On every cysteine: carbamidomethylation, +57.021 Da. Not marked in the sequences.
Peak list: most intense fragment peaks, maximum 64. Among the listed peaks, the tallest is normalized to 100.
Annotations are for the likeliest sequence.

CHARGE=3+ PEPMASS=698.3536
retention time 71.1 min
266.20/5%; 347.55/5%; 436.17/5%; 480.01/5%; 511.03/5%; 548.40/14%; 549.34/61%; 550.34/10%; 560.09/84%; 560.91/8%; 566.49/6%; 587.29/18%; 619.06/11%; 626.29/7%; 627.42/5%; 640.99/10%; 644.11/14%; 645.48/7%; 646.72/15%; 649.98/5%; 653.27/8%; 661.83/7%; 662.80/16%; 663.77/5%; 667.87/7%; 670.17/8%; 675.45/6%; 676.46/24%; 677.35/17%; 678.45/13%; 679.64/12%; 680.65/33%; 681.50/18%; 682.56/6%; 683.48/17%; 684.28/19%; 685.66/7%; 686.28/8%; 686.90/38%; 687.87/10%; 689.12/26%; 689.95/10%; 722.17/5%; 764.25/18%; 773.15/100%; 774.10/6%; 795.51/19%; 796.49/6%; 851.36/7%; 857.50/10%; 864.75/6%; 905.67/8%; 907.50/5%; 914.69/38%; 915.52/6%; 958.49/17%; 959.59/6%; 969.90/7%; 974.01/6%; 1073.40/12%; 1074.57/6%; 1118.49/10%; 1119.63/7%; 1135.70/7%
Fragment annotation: y7 795.51; y8 +Y 958.49; y9 +D 1073.40; y10²⁺ +Y 619.06; y13²⁺ +PPN 773.15; y16²⁺ +VAL 914.69; b4 436.17; b5 +L 549.34; b8 +PPN 857.50; b9²⁺ +Y 511.03; b10 +D 1135.70; b17²⁺ 974.01; b11-H2O²⁺ 640.99; b5 isotope 550.34; y8 isotope 959.59; y9 isotope 1074.57
Ranked matches: {"HQVALPPNYDYTPIAEHK": "very strong, 99%"}
Modified residues: none; Bonds covered: 8 of 17; From protein: ATP-dependent RNA helicase DOB1 (MTR4, P47047); Protein positions: 121-138; Organism: Saccharomyces cerevisiae; Precursor neutral mass: 2092.039 Da; Order not shown by the fragments: H1-Q2, V3-A4, P6-N8, T12-H17

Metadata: Derived from Saccharomyces cerevisiae. Conditions of this sample: run type: fraction series; material: mother cells; time: one synchronized cell cycle from virgin G1 cells; fraction: 11. Proteolytic enzyme: trypsin. The instrument was LTQ Orbitrap. Low-resolution MS/MS; allow 0.5 m/z on fragment masses.